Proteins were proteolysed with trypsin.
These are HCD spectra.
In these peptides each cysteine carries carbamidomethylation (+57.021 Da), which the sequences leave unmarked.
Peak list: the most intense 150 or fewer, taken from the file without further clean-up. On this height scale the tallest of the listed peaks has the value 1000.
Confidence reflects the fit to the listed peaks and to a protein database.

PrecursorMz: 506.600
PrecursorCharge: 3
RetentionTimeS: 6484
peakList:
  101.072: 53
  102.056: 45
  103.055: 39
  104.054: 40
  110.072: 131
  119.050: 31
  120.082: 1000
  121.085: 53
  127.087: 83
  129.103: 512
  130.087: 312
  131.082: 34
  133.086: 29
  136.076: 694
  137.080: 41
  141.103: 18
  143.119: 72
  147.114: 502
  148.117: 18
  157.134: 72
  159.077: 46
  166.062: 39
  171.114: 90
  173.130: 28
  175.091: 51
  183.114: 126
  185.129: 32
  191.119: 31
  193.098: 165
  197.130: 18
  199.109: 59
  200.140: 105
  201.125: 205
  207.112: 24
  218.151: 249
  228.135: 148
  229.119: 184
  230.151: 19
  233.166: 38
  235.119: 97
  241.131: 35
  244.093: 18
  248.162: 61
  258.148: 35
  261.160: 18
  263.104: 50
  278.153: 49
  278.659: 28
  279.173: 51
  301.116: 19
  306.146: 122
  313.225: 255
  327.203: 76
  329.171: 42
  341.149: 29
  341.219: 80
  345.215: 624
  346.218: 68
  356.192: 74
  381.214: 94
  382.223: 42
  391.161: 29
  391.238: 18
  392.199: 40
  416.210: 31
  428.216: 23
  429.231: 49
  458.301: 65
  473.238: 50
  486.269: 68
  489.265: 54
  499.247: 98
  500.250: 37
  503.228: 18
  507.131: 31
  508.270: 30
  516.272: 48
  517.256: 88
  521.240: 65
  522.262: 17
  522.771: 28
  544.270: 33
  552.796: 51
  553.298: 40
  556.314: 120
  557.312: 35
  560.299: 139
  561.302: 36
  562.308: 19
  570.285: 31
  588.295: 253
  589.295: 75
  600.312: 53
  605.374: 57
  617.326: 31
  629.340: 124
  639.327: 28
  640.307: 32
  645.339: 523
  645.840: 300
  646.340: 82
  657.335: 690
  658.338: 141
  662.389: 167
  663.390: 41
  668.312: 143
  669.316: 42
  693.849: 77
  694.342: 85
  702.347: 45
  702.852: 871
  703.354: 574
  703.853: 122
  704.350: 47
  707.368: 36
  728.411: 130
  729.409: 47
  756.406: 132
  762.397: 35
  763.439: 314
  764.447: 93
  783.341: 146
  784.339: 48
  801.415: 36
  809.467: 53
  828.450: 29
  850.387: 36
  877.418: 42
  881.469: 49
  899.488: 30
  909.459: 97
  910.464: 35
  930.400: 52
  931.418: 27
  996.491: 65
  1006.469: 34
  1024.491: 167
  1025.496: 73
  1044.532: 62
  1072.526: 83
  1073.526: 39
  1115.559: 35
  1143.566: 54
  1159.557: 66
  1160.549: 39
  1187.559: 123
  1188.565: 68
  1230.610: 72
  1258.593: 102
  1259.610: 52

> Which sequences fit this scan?
IDGQFRVSSFYAK
Confidence: 0.99

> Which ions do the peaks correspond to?
101.072  immonium Q
120.082  immonium F
121.085  immonium F isotope
129.103  y1-H2O
130.087  y1-NH3
136.076  immonium Y
137.080  immonium Y isotope
147.114  y1
148.117  y1 isotope
200.140  y2-H2O
201.125  a2
218.151  y2
229.119  b2
258.148  a3
301.116  internal-DGQ
381.214  y3
552.796  y9(2+)
553.298  y9(2+) isotope
645.339  y11(2+)
645.840  y11(2+) isotope
646.340  y11(2+) 2nd isotope
693.849  y12-H2O(2+)
694.342  y12-NH3(2+)
702.347  y6
702.852  y12(2+)
703.354  y12(2+) isotope
703.853  y12(2+) 2nd isotope
704.350  y12(2+) 3rd isotope
801.415  y7

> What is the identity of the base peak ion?
m/z 120.082 is immonium F: the immonium ion of phenylalanine.

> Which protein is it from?
Apolipoprotein B-100 (APOB, P04114), residues 1486 to 1498.

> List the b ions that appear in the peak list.
b2.